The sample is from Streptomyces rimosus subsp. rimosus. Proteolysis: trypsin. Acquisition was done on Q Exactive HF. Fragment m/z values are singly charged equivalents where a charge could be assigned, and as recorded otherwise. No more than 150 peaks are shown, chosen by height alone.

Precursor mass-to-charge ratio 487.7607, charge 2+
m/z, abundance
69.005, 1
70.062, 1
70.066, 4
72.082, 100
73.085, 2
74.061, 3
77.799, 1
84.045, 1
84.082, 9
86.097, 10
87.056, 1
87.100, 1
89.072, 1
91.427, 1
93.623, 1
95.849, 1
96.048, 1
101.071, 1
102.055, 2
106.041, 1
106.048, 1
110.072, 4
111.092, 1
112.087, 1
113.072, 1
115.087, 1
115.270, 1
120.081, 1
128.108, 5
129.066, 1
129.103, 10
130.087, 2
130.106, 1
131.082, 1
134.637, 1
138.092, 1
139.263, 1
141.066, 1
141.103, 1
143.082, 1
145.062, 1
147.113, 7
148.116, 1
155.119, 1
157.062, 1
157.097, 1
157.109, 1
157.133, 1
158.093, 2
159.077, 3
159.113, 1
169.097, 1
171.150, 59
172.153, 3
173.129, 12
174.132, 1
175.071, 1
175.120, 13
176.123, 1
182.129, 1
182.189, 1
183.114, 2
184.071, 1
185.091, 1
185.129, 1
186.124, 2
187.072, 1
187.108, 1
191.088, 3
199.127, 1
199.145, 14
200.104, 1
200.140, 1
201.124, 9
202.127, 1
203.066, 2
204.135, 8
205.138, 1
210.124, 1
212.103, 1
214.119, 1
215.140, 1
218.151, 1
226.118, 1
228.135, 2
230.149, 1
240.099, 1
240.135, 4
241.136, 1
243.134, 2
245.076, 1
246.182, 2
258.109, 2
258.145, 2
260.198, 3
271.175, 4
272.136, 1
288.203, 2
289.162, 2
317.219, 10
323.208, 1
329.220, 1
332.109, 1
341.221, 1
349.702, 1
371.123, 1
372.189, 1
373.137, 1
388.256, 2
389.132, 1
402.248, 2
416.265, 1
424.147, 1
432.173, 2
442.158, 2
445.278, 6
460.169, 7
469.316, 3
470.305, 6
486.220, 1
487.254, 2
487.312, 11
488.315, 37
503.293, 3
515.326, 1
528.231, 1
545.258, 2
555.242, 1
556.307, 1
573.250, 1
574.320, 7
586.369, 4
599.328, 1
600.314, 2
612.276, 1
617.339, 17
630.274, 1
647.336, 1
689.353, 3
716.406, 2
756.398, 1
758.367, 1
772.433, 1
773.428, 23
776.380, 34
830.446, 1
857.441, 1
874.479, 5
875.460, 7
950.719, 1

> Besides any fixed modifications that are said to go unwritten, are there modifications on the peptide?
The answer is no.

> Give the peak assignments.
y1 147.113
y2 204.135
y3 317.219
y4 388.256
y5 445.278
y6 574.320
y7 689.353
y8 776.380
b2 199.145
y1-H2O 129.103
y1-NH3 130.087
y2-H2O 186.124
y2-NH3 187.108
y6-H2O 556.307
y8-H2O 758.367
y9-H2O 857.441
a2 171.150
int. GA-CO 101.071
int. GA 129.066
int. AL-CO 157.133
int. EG-CO 159.077
int. SD-CO 175.071
int. AL 185.129
int. EG 187.072
int. SD 203.066
int. EGA-H2O 240.099
int. DE 245.076
int. EGA 258.109
int. SDE 332.109
int. DEGA 373.137
int. SDEG 389.132
imm. V 72.082
imm. E-H2O 84.045
imm. K-NH3 84.082
imm. L/I 86.097
imm. E 102.055
imm. V iso1 73.085
imm. L/I iso1 87.100
y1-H2O iso1 130.106
y1 iso1 148.116
a2 iso1 172.153
y2 iso1 205.138

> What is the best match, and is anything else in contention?
#1 VVSDEGALGK 99%

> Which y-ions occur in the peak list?
y1, y2, y3, y4, y5, y6, y7 and y8.